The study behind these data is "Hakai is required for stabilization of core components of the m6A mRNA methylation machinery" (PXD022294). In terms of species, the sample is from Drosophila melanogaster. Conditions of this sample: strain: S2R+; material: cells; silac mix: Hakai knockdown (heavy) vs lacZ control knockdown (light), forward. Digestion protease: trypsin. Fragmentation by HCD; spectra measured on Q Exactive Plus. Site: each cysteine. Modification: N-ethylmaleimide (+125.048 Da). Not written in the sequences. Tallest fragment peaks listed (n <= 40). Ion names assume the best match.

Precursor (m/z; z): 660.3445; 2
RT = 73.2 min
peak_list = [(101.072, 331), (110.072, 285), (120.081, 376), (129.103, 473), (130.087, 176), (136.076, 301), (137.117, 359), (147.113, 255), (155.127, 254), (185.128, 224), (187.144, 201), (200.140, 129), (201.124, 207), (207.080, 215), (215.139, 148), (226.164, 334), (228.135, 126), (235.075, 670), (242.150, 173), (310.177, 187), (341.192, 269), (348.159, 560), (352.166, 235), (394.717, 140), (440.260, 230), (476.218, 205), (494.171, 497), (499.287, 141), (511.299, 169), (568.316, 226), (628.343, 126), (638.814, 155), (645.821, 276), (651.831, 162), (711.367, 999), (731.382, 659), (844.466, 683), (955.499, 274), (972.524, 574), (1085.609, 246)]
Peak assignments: imm(Q) (101.072); imm(Y) (136.076); y1-H2O (137.117); y1 (155.127); internal-QV-CO (200.140); internal-SL (201.124); a2 (207.080); y2 (226.164); internal-QV (228.135); b2 (235.075); internal-LQ (242.150); y3 (341.192); b3 (348.159); y4 (440.260); b4 (476.218); y5 (568.316); prec-CH4SO++ (628.343); prec-NH3++ (651.831); y6 (731.382); y7 (844.466); y8-NH3 (955.499); y8 (972.524); y9 (1085.609)
Rank 1: M(ox)SLQLYQVDAK(+8) (confidence 99%)
PTMs: oxidation on M1 and a heavy SILAC label on K11; Molecular formula: C51[13C]6H94N12[15N]2O19S; Bond coverage: 9 of 10; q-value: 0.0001; Protein: non-specific serine/threonine protein kinase (AMPKalpha, Q5U118); Protein positions: 511-521; Taxon: Drosophila melanogaster; Observed mass: 1318.674 Da